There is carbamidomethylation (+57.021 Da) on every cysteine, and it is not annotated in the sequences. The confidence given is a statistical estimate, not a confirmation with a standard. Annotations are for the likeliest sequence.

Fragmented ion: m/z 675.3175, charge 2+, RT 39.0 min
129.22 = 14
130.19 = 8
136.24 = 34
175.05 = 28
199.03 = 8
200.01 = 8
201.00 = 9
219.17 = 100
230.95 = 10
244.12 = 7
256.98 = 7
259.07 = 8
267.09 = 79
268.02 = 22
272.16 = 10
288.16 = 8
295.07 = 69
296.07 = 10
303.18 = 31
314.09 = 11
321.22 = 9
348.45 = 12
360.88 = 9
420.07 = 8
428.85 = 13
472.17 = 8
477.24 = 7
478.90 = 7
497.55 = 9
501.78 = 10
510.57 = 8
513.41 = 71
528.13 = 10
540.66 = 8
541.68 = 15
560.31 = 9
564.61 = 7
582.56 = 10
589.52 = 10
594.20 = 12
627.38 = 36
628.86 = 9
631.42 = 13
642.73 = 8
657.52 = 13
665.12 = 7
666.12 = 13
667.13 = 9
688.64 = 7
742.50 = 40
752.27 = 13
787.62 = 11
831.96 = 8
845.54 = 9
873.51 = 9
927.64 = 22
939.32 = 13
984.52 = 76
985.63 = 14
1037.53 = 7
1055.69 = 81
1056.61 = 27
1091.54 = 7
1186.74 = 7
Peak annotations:
175.05,y1
303.18,y3
513.41,y5
627.38,y6
742.50,y7
927.64,y9
984.52,y10
1055.69,y11
1186.74,y12
295.07,b2
1037.53,y11-H2O
267.09,a2
985.63,y10+i
1056.61,y11+i
Proposed peptide: YMAGGQDNPLGAR, probability 0.99
Backbone bonds with an ion: 9 of 12
Order not fixed by the main ion series: G5-Q6, P9-L10, G11-A12

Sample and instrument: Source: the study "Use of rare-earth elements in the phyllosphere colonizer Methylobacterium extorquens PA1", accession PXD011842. The origin of the sample is Methylorubrum extorquens PA1. Recorded for this sample: strain: PA1; material: bacterial cells. Protease used: trypsin. The measurements used Orbitrap Fusion as the mass spectrometer and HCD for fragmentation. Low-resolution MS/MS; allow 0.5 m/z on fragment masses.